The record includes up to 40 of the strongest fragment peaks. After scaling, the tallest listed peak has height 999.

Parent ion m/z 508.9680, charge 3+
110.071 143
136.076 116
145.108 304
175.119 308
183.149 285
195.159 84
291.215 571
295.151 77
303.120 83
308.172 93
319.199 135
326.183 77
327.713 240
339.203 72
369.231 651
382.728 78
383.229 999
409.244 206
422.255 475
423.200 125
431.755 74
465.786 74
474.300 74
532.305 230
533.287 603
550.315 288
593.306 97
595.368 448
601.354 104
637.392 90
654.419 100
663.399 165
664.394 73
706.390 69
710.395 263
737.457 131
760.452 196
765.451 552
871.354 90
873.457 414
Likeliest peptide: [iTRAQ4plex]-K[iTRAQ4plex]YGQPIQMK[iTRAQ4plex]
ID confidence: very high
Formula: C61[13C]9H117N16[15N]3O16S | Calculated mass: 1523.8859 Da | Explained intensity: 54% | Bond coverage: 6 of 8 | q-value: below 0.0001 | From protein: Heat shock 70 kDa protein 4L (Hspa4l, P48722) | Residues: 683-691 | Organism: Mus musculus | Observed mass: 1523.882 Da | Residues whose order the peaks leave open: K1-G3
Interpreted peaks:
Y immonium: 136.076
cleaved tag: 145.108
y1+: 291.215
b3++: 319.199
internal-QPI: 339.203
b4++: 383.229
y2+: 422.255
b5++: 431.755
y3-H2O+: 532.305
y3-NH3+: 533.287
y3+: 550.315
b3+: 637.392
y4+: 663.399
a4+: 737.457
y5+: 760.452
b4+: 765.451

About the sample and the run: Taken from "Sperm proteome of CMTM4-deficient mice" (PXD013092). The sample analysed here came from Mus musculus. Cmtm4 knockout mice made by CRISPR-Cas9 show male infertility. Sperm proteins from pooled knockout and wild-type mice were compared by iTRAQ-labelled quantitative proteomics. The peptides result from digestion with trypsin. Spectra were acquired on Q Exactive.